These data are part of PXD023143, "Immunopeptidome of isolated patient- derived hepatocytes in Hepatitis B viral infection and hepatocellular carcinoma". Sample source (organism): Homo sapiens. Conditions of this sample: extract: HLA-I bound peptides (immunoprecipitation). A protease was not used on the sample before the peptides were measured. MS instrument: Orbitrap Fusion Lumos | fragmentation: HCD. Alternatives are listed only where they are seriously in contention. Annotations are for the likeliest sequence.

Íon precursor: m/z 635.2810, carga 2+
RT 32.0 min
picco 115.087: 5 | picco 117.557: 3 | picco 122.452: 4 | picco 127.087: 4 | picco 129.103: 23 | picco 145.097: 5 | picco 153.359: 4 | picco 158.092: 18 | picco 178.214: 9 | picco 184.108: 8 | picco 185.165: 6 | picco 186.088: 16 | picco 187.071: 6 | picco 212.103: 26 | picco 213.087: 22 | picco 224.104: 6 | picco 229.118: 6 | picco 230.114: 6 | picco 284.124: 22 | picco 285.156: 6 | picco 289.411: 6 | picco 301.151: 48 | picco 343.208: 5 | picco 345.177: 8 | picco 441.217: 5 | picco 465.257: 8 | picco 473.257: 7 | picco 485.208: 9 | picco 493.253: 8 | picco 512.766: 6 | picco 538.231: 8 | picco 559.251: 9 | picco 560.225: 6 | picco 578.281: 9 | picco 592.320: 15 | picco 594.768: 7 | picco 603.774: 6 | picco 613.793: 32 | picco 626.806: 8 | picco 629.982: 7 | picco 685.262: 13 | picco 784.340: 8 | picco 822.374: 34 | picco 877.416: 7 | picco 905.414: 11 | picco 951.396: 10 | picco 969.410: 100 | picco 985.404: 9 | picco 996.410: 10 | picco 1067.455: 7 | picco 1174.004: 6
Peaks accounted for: 301.151 is y3 | 985.404 is y9 | 186.088 is b2 | 285.156 is b3 | 493.253 is b5 | 592.320 is b6 | 822.374 is b8 | 969.410 is b9 | 485.208 is b9(2+) | 187.071 is y2-17 | 284.124 is y3-17 | 1067.455 is y10-17 | 905.414 is b9-64 | 951.396 is b9-18 | 158.092 is a2 | 465.257 is a5 | 184.108 is int(PN-28) | 212.103 is int(PN)
Plausible peptides:
  NAVAHVDDM[+15.9949]PNA	0.99
Modifications: oxidation on M9 | Monoisotopic mass: 1268.5456 Da | Mass error: +1.5 ppm | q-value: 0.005 | From protein: Hemoglobin subunit alpha (HBA1, P69905) | Location: 69-80 | Organism: Homo sapiens